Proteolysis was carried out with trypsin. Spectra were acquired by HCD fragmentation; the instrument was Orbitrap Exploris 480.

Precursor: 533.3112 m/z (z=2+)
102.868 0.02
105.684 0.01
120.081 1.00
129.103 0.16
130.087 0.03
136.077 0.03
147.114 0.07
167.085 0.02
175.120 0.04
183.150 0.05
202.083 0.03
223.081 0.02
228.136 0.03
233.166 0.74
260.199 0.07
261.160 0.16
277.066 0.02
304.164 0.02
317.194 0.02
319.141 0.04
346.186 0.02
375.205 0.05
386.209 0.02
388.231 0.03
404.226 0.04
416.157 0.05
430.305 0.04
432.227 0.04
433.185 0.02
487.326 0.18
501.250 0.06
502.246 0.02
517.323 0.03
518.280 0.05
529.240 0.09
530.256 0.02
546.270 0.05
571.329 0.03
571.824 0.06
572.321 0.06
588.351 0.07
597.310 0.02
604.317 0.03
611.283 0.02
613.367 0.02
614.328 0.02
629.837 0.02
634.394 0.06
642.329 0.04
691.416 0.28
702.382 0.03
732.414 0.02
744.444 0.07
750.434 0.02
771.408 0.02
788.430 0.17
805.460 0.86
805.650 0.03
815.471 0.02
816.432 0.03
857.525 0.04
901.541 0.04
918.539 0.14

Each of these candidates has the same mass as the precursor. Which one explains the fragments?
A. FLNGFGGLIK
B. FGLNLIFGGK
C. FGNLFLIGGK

Selected: A, FLNGFGGLIK.

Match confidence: 99%
Fragment ions: 120.08 = imm. F, 129.10 = y1-H2O, 130.09 = y1-NH3, 147.11 = y1, 228.14 = internal LN, 233.17 = a2, 260.20 = y2, 261.16 = b2, 319.14 = internal NGF, 375.21 = b3, 430.31 = y4, 432.23 = b4, 487.33 = y5, 634.39 = y6, 691.42 = y7, 788.43 = y8-NH3, 805.46 = y8, 918.54 = y9